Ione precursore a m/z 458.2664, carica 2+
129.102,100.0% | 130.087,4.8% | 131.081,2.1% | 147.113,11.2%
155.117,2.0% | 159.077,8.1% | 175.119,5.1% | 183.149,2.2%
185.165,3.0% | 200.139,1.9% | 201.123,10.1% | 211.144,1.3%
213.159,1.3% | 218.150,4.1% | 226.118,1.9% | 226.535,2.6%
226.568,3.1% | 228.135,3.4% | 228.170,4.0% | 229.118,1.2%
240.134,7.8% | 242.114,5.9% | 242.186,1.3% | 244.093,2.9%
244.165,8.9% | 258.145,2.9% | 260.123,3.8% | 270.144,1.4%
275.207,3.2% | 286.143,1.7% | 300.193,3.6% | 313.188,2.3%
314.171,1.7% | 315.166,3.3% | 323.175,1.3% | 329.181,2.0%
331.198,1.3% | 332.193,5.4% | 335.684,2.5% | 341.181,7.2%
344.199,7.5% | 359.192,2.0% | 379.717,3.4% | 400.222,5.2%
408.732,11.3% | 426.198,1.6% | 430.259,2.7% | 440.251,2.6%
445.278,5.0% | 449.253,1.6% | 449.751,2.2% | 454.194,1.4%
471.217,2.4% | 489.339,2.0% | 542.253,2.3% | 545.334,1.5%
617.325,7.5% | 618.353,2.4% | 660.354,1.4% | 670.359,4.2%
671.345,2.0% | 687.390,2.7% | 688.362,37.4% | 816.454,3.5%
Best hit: VKAGDLNAK
Confidence: 0.99
Competing matches: none close
Molecular formula: C39H70N12O13 | Precursor mass error: -0.3 ppm | Share of listed intensity explained: 63% | Protein match: Carbohydrate ABC transporter substrate-binding protein, CUT1 family (Ferpe_1016, H9UC82) | Protein positions: 341-349 | Species: Fervidobacterium pennivorans
Peak labels: 129.102 is y(1)-H2O; 688.362 is y(7); 408.732 is y(8) 2+; 147.113 is y(1); 201.123 is y(2)-NH3; 617.325 is y(6); 341.181 is b(7)-NH3 2+; 332.193 is y(3); 400.222 is y(8)-NH3 2+; 445.278 is y(4); 130.087 is y(1)-NH3; 218.150 is y(2); 228.170 is b(2); 816.454 is y(8); 315.166 is y(3)-NH3; 244.093 is int(AGD); 449.751 is parent-NH3 2+; 200.139 is y(2)-H2O; 211.144 is b(2)-NH3

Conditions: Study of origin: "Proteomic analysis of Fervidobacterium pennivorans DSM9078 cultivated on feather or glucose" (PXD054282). Sample from Fervidobacterium pennivorans DSM 9078. Recorded for this sample: strain: DSM 9078; genome: CP003260. The protease used was trypsin. The experiment used Orbitrap Exploris 480 as its mass spectrometer.